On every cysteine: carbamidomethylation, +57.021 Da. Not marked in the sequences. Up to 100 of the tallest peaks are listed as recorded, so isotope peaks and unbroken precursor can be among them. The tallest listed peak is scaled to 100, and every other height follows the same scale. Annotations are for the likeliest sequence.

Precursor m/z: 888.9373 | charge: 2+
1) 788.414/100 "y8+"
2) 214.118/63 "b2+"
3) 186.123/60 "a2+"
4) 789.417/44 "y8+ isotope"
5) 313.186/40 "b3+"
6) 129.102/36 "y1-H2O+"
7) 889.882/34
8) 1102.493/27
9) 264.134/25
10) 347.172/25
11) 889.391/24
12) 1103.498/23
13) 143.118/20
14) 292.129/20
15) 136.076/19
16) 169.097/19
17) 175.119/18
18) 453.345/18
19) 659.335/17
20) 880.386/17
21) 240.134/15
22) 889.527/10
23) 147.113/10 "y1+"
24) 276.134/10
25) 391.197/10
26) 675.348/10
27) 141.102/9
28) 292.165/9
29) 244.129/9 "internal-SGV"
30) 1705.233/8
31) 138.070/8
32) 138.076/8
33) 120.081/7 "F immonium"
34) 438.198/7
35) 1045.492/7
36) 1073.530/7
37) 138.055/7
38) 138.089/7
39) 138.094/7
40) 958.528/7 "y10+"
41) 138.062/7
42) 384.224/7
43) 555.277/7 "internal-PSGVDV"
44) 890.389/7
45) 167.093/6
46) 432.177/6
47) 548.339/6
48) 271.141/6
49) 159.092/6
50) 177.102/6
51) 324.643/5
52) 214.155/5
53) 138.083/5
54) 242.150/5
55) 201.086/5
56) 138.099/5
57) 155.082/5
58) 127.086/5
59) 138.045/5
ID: NVVFDEDAVPSGVDVSK, 85%
Modifications: none; Chemical formula: C77H121N19O29; Theoretical neutral mass: 1775.8578 Da; Intensity explained: 41%; Cleavages seen: 5 of 16; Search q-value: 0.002; Cleavage: one end was not made by the enzyme; Stretches of unproven order: N1-V2, F4-D7, A8-V9, P10-S16

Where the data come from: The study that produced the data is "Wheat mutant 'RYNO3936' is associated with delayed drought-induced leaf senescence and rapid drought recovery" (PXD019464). The sample derives from Triticum aestivum. Experimental condition: material: leaf. Digested with trypsin. Spectrometer: Orbitrap Fusion.